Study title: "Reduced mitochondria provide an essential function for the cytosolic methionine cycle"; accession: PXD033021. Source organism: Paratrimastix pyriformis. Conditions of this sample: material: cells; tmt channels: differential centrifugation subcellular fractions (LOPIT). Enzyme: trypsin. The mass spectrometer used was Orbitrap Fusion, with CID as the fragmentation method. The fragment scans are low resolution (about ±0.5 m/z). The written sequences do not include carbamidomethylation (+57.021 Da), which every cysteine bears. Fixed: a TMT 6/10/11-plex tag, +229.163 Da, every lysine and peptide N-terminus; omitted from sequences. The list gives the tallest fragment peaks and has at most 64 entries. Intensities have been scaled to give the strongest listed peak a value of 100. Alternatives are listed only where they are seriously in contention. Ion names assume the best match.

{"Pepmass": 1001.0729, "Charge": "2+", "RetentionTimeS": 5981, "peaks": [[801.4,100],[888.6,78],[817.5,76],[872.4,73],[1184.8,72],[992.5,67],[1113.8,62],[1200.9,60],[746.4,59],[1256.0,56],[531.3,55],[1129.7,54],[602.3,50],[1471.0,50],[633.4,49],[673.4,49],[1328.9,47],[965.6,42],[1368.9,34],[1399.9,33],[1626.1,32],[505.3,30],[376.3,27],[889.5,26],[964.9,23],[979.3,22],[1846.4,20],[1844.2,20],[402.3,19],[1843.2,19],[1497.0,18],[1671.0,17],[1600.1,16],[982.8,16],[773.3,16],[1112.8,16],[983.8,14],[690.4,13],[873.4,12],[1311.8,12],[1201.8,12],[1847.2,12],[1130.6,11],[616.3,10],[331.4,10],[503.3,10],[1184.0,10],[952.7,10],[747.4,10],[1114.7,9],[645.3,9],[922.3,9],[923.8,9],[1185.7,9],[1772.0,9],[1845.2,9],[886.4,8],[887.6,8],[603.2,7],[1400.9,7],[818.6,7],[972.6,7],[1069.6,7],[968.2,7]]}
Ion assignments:
ion	m/z
y1	376.3
y2	505.3
y3	633.4
y4	746.4
y5	817.5
y6	888.6
y8	1129.7
y9	1200.9
y10	1328.9
y11	1399.9
y12	1471.0
y13	1600.1
y14	1671.0
b1	331.4
b2	402.3
b3	531.3
b4	602.3
b5	673.4
b6	801.4
b7	872.4
b9	1113.8
b10	1184.8
b11	1256.0
b12	1368.9
b13	1497.0
b14	1626.1
y3-NH3	616.3
y8-NH3	1112.8
y10-NH3	1311.8
a3	503.3
a5	645.3
a6	773.3
a8	972.6
prec-H2O 2+	992.5
b4 M+1	603.2
y4 M+1	747.4
y5 M+1	818.6
b7 M+1	873.4
y6 M+1	889.5
b9 M+1	1114.7
y8 M+1	1130.6
b10 M+1	1185.7
y9 M+1	1201.8
y11 M+1	1400.9
Candidate: TAEAAQAQLAALQEK
Estimated confidence: confident
Alternative assignments: none close
Modified residues: only the fixed ones | Explained intensity: 84% | Bond coverage: 13 of 14 | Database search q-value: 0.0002 | Species: Paratrimastix pyriformis | Measured neutral mass: 2000.131 Da | Stretches of unproven order: Q8-L9